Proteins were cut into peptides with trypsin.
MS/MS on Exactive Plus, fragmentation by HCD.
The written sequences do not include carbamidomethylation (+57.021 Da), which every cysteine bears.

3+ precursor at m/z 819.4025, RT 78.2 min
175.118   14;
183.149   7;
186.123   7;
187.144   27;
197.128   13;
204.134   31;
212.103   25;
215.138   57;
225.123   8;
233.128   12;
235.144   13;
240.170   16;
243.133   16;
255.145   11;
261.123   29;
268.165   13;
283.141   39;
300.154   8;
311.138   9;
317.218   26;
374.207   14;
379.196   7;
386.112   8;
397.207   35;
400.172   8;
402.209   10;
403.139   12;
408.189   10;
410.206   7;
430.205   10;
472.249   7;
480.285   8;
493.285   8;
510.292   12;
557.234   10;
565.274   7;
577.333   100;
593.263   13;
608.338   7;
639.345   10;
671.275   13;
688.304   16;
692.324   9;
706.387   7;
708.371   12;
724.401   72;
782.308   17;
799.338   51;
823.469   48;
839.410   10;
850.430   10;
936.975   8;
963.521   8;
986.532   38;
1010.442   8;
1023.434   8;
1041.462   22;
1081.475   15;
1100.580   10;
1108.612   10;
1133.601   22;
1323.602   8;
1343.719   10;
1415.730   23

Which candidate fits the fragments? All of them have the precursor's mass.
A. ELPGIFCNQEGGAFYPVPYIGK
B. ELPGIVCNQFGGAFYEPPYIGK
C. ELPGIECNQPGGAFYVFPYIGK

Candidate C: ELPGIECNQPGGAFYVFPYIGK.

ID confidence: 99%
Fragment matches:
y2-H2O	186.123
y2	204.134
internal-PGG	212.103
a2	215.138
b2-H2O	225.123
internal-PY-CO	233.128
b2	243.133
internal-PY	261.123
internal-LPG	268.165
internal-QPG	283.141
internal-GIE	300.154
internal-FY	311.138
y3	317.218
internal-PYI	374.207
b4-H2O	379.196
b4	397.207
internal-CNQ	403.139
internal-FPY	408.189
internal-FYV	410.206
internal-PGGAF	430.205
y4	480.285
b5	510.292
internal-PGIEC	557.234
y5	577.333
y13++	708.371
y6	724.401
y7	823.469
y8	986.532
b9	1041.462
y9	1133.601
b13	1323.602
y13	1415.730